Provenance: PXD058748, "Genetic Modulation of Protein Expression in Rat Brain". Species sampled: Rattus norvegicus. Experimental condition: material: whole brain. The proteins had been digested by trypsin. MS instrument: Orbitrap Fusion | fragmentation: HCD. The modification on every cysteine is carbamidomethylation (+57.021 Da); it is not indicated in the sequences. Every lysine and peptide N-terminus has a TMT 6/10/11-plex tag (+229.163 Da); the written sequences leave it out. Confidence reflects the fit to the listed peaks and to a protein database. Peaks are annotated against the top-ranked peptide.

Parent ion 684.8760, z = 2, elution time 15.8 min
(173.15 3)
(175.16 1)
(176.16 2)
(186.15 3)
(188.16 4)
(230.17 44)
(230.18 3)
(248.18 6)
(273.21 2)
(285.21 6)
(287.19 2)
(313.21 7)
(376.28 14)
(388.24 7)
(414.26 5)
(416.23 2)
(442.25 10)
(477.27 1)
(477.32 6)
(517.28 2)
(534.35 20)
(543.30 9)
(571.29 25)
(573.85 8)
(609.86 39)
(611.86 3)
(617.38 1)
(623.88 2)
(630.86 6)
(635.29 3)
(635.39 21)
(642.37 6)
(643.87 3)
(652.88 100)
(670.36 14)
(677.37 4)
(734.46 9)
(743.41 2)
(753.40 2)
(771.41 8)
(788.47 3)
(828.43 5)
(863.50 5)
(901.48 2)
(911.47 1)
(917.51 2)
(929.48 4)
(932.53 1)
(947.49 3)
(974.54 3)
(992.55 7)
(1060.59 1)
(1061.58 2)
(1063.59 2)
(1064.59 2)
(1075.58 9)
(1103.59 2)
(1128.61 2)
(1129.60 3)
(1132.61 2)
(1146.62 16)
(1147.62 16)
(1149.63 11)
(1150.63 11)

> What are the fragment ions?
y1	376.28
y2	477.32
y3	534.35
y4	635.39
y5	734.46
y6	863.50
y7	992.55
b3	635.29
y4-18	617.38
y7-18	974.54
b2-64	442.25
b3-64	571.29
b4-64	670.36
b5-64	771.41
b6-64	828.43
b7-64	929.48
p-64^2	652.88
intact tag	230.17

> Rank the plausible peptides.
M[Oxidation]EEVTGTK (high)